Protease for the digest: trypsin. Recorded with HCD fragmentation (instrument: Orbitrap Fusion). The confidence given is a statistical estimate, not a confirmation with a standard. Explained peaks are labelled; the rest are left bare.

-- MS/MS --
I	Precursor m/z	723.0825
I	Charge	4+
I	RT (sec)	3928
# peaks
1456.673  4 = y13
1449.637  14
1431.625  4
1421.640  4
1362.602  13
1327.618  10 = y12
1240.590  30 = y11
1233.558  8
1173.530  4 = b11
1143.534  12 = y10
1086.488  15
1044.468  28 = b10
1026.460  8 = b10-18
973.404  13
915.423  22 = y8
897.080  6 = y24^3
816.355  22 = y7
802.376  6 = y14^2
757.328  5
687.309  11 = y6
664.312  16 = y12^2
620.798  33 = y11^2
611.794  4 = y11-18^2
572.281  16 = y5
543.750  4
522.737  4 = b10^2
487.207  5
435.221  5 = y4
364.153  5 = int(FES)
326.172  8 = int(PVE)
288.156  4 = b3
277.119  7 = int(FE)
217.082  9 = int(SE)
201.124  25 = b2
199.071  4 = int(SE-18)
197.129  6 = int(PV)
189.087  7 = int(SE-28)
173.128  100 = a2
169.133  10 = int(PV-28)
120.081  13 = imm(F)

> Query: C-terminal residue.
Lysine, symbol K.

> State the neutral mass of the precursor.
(m/z − 1.00728) × 4 = 2888.301 Da.

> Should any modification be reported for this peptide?
None.

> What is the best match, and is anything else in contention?
- SLSENDAGRNELFESPVEVEDHNSSK (confidence 0.99)

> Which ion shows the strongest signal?
It is a2 at m/z 173.128: the first 2 residues (SL), charge 1+, minus CO.

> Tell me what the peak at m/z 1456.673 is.
The signal at m/z 1456.673 is annotated y13: the last 13 residues (ESPVEVEDHNSSK), charge 1+.

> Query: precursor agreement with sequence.
Compared with the calculated m/z (723.0838), the error amounts to -1.8 ppm.

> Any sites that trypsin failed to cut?
Missed after R9; count 1.